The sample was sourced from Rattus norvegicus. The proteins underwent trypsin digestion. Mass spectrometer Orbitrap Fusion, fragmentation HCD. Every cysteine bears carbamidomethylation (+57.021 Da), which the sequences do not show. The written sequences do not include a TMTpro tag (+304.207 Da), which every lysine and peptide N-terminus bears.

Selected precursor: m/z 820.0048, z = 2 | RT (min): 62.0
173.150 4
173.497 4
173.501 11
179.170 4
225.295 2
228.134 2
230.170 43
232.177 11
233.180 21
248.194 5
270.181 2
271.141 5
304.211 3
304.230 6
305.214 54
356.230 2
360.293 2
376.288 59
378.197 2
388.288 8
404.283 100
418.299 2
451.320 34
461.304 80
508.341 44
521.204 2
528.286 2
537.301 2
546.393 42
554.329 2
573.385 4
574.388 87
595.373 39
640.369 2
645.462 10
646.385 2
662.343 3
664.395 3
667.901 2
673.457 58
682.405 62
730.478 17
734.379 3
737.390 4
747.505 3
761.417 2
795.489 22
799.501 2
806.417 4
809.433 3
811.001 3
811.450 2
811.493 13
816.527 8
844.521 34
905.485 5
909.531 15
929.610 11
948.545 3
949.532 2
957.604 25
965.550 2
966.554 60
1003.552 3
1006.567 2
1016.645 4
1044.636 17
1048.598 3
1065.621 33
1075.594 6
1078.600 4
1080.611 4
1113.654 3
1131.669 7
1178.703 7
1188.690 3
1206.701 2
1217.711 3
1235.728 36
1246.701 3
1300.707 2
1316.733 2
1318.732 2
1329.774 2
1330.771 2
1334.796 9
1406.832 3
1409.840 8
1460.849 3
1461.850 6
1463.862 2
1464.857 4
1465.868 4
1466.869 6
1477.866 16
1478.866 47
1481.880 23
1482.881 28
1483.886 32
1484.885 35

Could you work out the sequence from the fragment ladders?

Converting the precursor at m/z 820.0048 (2+) to neutral mass gives 1637.995 Da.

y series read C-terminus first; origin at water plus a proton (19.018):
y1 451.320: +432.302 = K(+304.21)
y2 508.341: +57.021 = G
y3 595.373: +87.032 = S
y4 682.405: +87.032 = S
y5 795.489: +113.084 = L/I
y6 909.531: +114.042 = N
y7 966.554: +57.023 = G
y8 1065.621: +99.067 = V
y9 1178.703: +113.082 = L/I
y10 1235.728: +57.025 = G
Interval from the last y ion to the full peptide (MH+): 403.27 = V with the terminal +304.21

b ions, from the N-terminus, starting at a proton (1.007):
b1 404.283: +403.276 = V with the terminal +304.21
b2 461.304: +57.021 = G
b3 574.388: +113.084 = L/I
b4 673.457: +99.069 = V
b5 730.478: +57.021 = G
b6 844.521: +114.043 = N
b7 957.604: +113.083 = L/I
b8 1044.636: +87.032 = S
b9 1131.669: +87.033 = S
b10 1188.690: +57.021 = G
Remaining mass between the last b ion and MH+ - H2O: 432.30 = K(+304.21)

Sequence matched: VGIVGNLSSGK (theoretical mass 1637.996 Da). The steps do not tell L from I, so the letters chosen there are not shown by the ladders.

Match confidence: 99%
Assigned peaks: 228.13 internal NL | 270.18 internal GIV | 271.14 internal VGN | 305.21 intact tag | 376.29 a1 | 404.28 b1 | 451.32 y1 | 461.30 b2 | 508.34 y2 | 546.39 a3 | 574.39 b3 | 595.37 y3 | 645.46 a4 | 664.40 y4-H2O | 673.46 b4 | 682.41 y4 | 730.48 b5 | 795.49 y5 | 811.00 precursor-H2O 2+ | 811.49 precursor-NH3 2+ | 816.53 a6 | 844.52 b6 | 909.53 y6 | 929.61 a7 | 948.55 y7-H2O | 949.53 y7-NH3 | 957.60 b7 | 966.55 y7 | 1016.65 a8 | 1044.64 b8 | 1048.60 y8-NH3 | 1065.62 y8 | 1113.65 b9-H2O | 1131.67 b9 | 1178.70 y9 | 1188.69 b10 | 1217.71 y10-H2O | 1235.73 y10